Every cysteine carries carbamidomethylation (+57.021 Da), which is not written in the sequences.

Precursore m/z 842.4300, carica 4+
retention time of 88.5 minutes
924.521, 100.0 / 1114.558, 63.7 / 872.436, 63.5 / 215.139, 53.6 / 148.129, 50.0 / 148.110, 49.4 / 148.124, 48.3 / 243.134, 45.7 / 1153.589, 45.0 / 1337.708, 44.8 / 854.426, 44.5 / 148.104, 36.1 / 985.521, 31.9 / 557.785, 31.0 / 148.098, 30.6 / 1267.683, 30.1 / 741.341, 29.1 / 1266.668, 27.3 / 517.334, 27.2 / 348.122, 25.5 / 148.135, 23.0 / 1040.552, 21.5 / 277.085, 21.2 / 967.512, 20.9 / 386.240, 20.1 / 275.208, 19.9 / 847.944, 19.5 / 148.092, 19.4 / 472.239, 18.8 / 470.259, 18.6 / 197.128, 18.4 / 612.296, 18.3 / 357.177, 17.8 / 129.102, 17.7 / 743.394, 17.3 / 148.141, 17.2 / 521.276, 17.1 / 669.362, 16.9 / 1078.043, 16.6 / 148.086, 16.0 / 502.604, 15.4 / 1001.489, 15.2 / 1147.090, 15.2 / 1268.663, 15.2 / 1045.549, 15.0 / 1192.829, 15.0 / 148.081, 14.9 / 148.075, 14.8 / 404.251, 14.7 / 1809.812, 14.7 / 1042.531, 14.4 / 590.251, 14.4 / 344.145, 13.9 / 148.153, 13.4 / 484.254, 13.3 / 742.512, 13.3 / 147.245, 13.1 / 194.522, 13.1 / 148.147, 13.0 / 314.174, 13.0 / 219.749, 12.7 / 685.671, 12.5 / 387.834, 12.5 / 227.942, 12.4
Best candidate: ELGTKDDLLEVAM(ox)ELENIALNDPYFIEKK, strong, 90%
Mods: oxidation on M13
Theoretical neutral mass: 3365.6952 Da
Mass error: -1.3 ppm
Matched intensity: 56%
Bond coverage: 11 of 28
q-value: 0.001
From protein: Citrate synthase (gltA, P0ABH7)
Location: 329-357
Residues the ladder does not order: E1-L2, G3-L8, V11-I18, N21-D22, P23-F25
What each peak is: 924.521 y7; 1114.558 b10; 872.436 b8; 215.139 a2; 243.134 b2; 1153.589 y9; 1337.708 y11; 854.426 b8-18; 985.521 b9; 557.785 b10^2+; 1267.683 y10 iso1; 741.341 b7-18; 1266.668 y10; 517.334 y4; 348.122 int. AM(ox)E; 277.085 int. M(ox)E; 967.512 b9-18; 386.240 y3-18; 275.208 y2; 472.239 int. KDDL; 470.259 int. LENI; 357.177 int. LEN; 129.102 y1-18; 521.276 int. PYFI; 669.362 y11^2+; 404.251 y3; 344.145 int. DDL; 484.254 b9-18^2+

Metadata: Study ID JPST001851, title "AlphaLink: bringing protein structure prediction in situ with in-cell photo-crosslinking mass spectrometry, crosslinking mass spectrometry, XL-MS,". Sampled organism(s): Escherichia coli. The sample: run type: fraction series; strain: K12; material: cells; treatment: photo-leucine labelling and in-cell UV crosslinking; dose: 0.75 mM photo-leucine; time: 22 h growth; medium: M9 minimal medium with 0.2% glucose; extract: membrane fraction, crosslinked peptides enriched by SCX and SEC; fraction: SCX18_SEC6. The protease here was trypsin. Measurements were performed with Orbitrap Fusion Lumos as the instrument.